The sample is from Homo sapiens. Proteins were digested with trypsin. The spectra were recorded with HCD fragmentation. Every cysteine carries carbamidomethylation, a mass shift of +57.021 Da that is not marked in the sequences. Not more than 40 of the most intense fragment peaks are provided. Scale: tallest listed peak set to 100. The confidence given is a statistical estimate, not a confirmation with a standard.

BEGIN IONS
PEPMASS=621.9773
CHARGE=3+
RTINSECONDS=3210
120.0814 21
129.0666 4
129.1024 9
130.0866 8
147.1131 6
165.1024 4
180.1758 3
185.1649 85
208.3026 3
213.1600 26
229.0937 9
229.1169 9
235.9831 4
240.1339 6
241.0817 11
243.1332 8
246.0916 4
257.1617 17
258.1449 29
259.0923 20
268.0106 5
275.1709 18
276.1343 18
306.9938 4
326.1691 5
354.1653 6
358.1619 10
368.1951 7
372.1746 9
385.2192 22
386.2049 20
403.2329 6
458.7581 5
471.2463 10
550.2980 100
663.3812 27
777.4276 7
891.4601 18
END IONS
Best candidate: LVEEIEQ(+0.98)MNNLFQQK
Est. probability: 90%
Competing matches: LVEEIEQMN(+0.98)NLFQQK 5%
Same sequence; the site is what is uncertain.
Mods: deamidation on Q7
Formula: C81H130N20O28S
Theoretical neutral mass: 1862.9084 Da
Precursor error: +0.9 ppm
Matched intensity: 91%
Backbone bonds with an ion: 9 of 14
Neutral mass: 1862.910 Da
Stretches of unproven order: L1-V2, I5-M8
Peak assignments (best match):
F immonium: 120.0814
y1-18: 129.1024
y1-17: 130.0866
y1: 147.1131
a2: 185.1649
b2: 213.1600
int. NN: 229.0937
int. VE: 229.1169
int. EE-18: 241.0817
int. EI: 243.1332
int. MN: 246.0916
y2-18: 257.1617
y2-17: 258.1449
int. EE: 259.0923
y2: 275.1709
int. FQ: 276.1343
int. EEI-18: 354.1653
int. VEE: 358.1619
int. EEI: 372.1746
y3-18: 385.2192
y3-17: 386.2049
y3: 403.2329
b4: 471.2463
y4: 550.2980
y5: 663.3812
y6: 777.4276
y7: 891.4601